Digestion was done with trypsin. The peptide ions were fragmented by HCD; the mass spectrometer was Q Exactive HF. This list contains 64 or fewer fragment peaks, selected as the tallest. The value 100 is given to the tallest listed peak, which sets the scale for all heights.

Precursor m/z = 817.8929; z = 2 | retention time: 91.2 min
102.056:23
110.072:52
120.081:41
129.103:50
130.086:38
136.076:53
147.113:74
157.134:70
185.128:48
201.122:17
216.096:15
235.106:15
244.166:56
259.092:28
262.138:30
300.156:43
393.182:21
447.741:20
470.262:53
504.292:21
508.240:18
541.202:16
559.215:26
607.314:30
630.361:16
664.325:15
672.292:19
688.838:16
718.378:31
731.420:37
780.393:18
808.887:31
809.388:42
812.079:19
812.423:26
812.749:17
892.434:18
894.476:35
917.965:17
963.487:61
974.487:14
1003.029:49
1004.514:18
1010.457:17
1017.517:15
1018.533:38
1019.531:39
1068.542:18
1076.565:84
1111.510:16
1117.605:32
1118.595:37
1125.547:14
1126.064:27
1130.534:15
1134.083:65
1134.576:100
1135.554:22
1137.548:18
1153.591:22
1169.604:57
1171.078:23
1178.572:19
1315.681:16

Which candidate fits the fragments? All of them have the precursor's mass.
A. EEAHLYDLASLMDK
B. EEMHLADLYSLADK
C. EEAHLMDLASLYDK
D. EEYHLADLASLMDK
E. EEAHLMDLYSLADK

Answer: D

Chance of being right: 99%
Peak annotations: {"y10": 1076.565, "y1": 147.113, "y9": 963.487, "immonium Y": 136.076, "immonium H": 110.072, "y1-H2O": 129.103, "internal LAD": 300.156, "prec-NH3++": 809.388, "y1-NH3": 130.086, "prec-H2O++": 808.887, "y11++": 607.314, "y2": 262.138, "b2": 259.092, "b4": 559.215, "a1": 102.056, "y3": 393.182, "b5": 672.292, "y8": 892.434, "b10-H2O": 1111.510, "b4-H2O": 541.202, "y12++": 688.838, "y6": 664.325}